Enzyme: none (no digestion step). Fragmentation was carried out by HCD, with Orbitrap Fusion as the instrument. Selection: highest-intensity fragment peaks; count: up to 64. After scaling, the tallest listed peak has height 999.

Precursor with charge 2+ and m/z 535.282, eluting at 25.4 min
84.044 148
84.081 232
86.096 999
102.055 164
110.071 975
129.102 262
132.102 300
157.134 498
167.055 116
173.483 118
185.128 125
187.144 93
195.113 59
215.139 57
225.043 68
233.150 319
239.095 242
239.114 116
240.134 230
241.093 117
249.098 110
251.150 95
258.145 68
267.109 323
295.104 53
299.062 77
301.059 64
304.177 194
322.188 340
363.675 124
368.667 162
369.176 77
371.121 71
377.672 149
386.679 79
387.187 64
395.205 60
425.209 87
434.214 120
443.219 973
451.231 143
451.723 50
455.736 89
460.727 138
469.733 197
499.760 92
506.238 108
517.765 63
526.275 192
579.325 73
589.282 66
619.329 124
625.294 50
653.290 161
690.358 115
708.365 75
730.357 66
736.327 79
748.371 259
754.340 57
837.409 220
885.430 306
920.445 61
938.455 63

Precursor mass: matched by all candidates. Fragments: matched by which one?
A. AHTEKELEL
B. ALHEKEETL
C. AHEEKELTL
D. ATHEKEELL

Option B, ALHEKEETL.

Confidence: 0.99
Peak labels: imm L/I 86.096, imm H 110.071, y7^2 443.219, a2 157.134, b3 322.188, internal HE 267.109, y2 233.150, y7 885.430, y1 132.102, y6 748.371, imm K-17 84.081, internal EK-18 240.134, b7 837.409, b8^2 469.733, b3-18 304.177, precursor-18^2 526.275, imm E 102.055, imm E-18 84.044, b4 451.231, b8-18^2 460.727, b2 185.128, y5 619.329, y7-18^2 434.214, internal HE-28 239.114, b6-18 690.358, internal HE-18 249.098, internal LH 251.150, y8^2 499.760, internal EKE-18 369.176, b6 708.365, b5 579.325, internal EK 258.145, y6-18 730.357, internal EKE 387.187, b8 938.455, b8-18 920.445, internal HEK 395.205, y2-18 215.139